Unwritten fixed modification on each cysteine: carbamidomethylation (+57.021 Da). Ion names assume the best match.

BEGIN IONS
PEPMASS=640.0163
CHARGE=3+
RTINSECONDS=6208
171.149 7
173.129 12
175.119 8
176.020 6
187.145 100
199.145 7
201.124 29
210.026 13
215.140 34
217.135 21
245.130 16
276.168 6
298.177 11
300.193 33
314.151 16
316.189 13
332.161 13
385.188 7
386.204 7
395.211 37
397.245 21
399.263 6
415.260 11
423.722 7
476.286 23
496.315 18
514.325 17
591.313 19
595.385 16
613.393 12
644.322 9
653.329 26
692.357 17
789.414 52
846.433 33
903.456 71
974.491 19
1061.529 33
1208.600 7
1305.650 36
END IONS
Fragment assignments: 175.12: y1, 276.17: y2, 476.29: y4, 591.31: y5, 692.36: y6, 789.41: y7, 395.21: y7²⁺, 846.43: y8, 423.72: y8²⁺, 903.46: y9, 974.49: y10, 1061.53: y11, 1208.60: y12, 1305.65: y13, 653.33: y13²⁺, 215.14: b2, 316.19: b3, 415.26: b4, 514.33: b5, 613.39: b6, 386.20: y7-H2O²⁺, 644.32: y13-H2O²⁺, 298.18: b3-H2O, 397.25: b4-H2O, 496.32: b5-H2O, 595.39: b6-H2O, 187.15: a2, 171.15: internal-VV-CO, 173.13: internal-TV-CO, 199.15: internal-VV, 201.12: internal-TV, 217.14: internal-PF-CO, 245.13: internal-PF, 300.19: internal-TVV, 314.15: internal-PFS-H2O, 332.16: internal-PFS, 399.26: internal-TVVV
First choice: TITVVVPFSAGGPTDTVTR
Assignment confidence: very strong
Alternatives: nothing close
PTMs: none; Monoisotopic mass: 1917.0207 Da; Mass error: +3.3 ppm; Bond coverage: 16 of 18; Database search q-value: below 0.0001

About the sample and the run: Cleaved with trypsin. The data come from Q Exactive.